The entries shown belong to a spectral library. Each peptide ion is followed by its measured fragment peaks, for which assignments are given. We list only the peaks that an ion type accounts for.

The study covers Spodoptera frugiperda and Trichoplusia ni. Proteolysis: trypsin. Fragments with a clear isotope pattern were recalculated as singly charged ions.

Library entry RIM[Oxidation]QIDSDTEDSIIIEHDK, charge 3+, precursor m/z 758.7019
147.112 193 y1
399.199 212 y3
528.243 653 y4
538.755 168 b9++
545.292 186 b4
641.329 253 y5
658.371 308 b5
754.406 999 y6
773.399 261 b6
975.465 773 b8
1069.559 470 y9
1389.603 204 b12-H2O
Match probability: 99%